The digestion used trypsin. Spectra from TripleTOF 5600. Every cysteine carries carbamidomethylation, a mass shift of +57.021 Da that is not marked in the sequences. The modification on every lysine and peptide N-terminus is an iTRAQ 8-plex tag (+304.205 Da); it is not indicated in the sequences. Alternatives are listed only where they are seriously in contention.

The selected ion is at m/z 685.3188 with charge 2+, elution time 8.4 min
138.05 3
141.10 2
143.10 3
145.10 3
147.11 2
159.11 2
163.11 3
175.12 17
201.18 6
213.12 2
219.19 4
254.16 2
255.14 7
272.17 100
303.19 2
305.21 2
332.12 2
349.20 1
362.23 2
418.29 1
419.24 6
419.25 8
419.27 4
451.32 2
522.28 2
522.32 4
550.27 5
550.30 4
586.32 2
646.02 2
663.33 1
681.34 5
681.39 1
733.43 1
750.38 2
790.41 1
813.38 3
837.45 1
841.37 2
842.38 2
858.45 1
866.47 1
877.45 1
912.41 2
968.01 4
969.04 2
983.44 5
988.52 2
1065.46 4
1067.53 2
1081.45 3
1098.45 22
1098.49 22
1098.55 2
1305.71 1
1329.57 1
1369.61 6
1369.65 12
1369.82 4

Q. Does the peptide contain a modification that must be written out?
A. No, there is none to report.

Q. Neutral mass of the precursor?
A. 1368.623 Da, obtained as 2 × (m/z − 1.00728).

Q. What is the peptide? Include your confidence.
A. NMMCAADPR [confident]

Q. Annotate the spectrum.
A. 272.17 is y2+ | 1098.49 is b7+ | 175.12 is y1+ | 419.25 is b1+ | 255.14 is y2-NH3+ | 681.34 is b3+ | 983.44 is b6+ | 550.30 is b2+ | 1081.45 is b7-NH3+ | 305.21 is cleaved tag | 254.16 is y2-H2O+ | 912.41 is b5+ | 841.37 is b4+ | 663.33 is b3-H2O+